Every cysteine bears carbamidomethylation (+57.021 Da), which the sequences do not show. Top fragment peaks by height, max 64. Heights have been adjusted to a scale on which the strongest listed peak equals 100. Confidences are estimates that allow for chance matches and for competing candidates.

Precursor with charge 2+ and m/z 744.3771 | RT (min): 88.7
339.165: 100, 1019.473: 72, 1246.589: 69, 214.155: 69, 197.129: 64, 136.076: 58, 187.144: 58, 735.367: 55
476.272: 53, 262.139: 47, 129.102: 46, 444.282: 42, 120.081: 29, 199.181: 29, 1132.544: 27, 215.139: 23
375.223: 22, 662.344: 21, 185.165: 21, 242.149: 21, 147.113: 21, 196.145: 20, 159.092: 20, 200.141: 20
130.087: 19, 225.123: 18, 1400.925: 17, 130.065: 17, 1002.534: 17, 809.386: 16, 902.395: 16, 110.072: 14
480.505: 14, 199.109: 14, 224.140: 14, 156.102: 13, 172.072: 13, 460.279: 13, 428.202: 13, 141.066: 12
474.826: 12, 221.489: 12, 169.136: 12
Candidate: QLNLNNEWTLDK
P(correct): 99%
Formula: C65H102N18O22
Theoretical neutral mass: 1486.7416 Da
Mass error: -1.3 ppm
Bond coverage: 8 of 11
Protein: Volume-regulated anion channel subunit LRRC8A (Lrrc8a, Q80WG5)
Position in protein: 404-415
Organism: Mus musculus
Peaks accounted for:
m/z 339.165: b3-NH3
m/z 1019.473: y8
m/z 1246.589: y10
m/z 214.155: a2
m/z 197.129: int TL-H2O
m/z 187.144: int TL-CO
m/z 735.367: p-H2O 2+
m/z 476.272: y4
m/z 262.139: y2
m/z 129.102: y1-H2O
m/z 1132.544: y9
m/z 215.139: int TL
m/z 375.223: y3
m/z 662.344: y5
m/z 242.149: b2
m/z 147.113: y1
m/z 159.092: imm(W)
m/z 130.087: y1-NH3
m/z 225.123: b2-NH3
m/z 809.386: b7-NH3
m/z 224.140: b2-H2O

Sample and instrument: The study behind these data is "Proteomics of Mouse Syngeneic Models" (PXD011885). The sample analysed here came from Mus musculus. The sample: strain: 4T1; tumor type: breast cancer; extract: membrane-enriched fraction. The peptides result from digestion with trypsin. Recorded with HCD fragmentation (instrument: Q Exactive).